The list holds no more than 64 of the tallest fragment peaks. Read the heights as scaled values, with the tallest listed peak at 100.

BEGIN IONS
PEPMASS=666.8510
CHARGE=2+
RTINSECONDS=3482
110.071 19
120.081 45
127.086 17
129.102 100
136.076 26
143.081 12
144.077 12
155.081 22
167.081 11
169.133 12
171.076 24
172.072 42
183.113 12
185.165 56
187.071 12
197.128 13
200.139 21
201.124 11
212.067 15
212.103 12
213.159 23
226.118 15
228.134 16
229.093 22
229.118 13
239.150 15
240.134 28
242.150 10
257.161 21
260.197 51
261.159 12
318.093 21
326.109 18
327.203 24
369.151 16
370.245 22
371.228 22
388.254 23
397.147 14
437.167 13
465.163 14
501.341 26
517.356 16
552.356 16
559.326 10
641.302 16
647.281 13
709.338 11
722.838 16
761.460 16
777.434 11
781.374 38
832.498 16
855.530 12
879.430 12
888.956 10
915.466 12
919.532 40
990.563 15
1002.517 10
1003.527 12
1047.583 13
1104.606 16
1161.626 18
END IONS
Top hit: NGGGGASAM[Oxidation]LIQKL
Chance of being right: 0.99
Elemental formula: C55H97N17O19S
Theoretical neutral mass: 1331.6867 Da
Bonds covered: 10 of 13
Protein: Acetyl-CoA acetyltransferase, mitochondrial (ACAT1, P24752)
Location: 414-427
Observed mass: 1331.687 Da
Residues whose order the peaks leave open: N1-G2, M9-L10, K13-L14
Explained peaks: a2 = 144.077, b2 = 172.072, b3-NH3 = 212.067, b3 = 229.093, y2 = 260.197, b5-NH3 = 326.109, y3-H2O = 370.245, y3-NH3 = 371.228, y3 = 388.254, b6-NH3 = 397.147, y4 = 501.341, y6 = 761.460, y7 = 832.498, y8-CH4SO = 855.530, y8 = 919.532, y9 = 990.563, y10 = 1047.583, y11 = 1104.606, y12 = 1161.626

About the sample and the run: Source species: Homo sapiens. The sample: extract: HLA-I bound peptides (immunoprecipitation). Which protease was used? None; the peptides were measured undigested. Instrument: Orbitrap Fusion Lumos; fragmentation: HCD.